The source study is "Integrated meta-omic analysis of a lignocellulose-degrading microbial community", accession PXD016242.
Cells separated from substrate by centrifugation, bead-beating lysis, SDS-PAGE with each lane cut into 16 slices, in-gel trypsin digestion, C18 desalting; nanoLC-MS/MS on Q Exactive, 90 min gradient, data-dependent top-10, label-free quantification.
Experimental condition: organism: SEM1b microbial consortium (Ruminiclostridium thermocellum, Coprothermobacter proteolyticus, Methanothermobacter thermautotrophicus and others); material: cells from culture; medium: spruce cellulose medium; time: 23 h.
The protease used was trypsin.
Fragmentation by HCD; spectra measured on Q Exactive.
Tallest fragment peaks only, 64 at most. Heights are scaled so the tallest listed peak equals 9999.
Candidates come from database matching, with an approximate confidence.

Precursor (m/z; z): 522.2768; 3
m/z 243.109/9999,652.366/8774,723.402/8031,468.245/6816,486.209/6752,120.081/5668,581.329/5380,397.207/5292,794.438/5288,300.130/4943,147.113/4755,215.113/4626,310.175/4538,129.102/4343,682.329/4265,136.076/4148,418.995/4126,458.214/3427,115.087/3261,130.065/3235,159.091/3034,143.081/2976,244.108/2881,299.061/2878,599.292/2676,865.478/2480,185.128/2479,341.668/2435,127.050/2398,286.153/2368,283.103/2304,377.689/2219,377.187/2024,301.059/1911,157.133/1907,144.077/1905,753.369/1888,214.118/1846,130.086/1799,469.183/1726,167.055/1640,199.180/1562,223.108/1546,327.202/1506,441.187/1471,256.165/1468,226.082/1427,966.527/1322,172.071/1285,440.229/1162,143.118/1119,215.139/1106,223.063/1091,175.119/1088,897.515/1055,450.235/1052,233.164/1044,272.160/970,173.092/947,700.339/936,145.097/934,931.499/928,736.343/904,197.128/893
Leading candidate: (cam)-NAGWLTAAAALASYK
Posterior probability: 75%
Lower-ranked matches: none found
What each peak is:
- internal-AA-CO, 115.09
- y(1)-H2O, 129.10
- y(1)-NH3, 130.09
- imm(Y), 136.08
- internal-AA, 143.08
- a(1), 144.08
- internal-TA-CO, 145.10
- y(1), 147.11
- internal-AL-CO, 157.13
- imm(W), 159.09
- b(1), 172.07
- internal-TA, 173.09
- internal-AL, 185.13
- internal-LT-H2O, 197.13
- internal-AAA, 214.12
- a(2), 215.11
- internal-LT, 215.14
- b(2)-NH3, 226.08
- b(2), 243.11
- internal-GW, 244.11
- internal-AAL, 256.17
- internal-LAS, 272.16
- b(3)-NH3, 283.10
- b(3), 300.13
- y(2), 310.18
- internal-AAAL, 327.20
- y(3), 397.21
- y(4)-H2O, 450.24
- a(4), 458.21
- y(4), 468.25
- b(4)-NH3, 469.18
- b(4), 486.21
- y(5), 581.33
- b(5), 599.29
- y(6), 652.37
- b(6)-H2O, 682.33
- b(6), 700.34
- y(7), 723.40
- b(7)-H2O, 753.37
- y(8), 794.44
- y(9), 865.48
- y(10), 966.53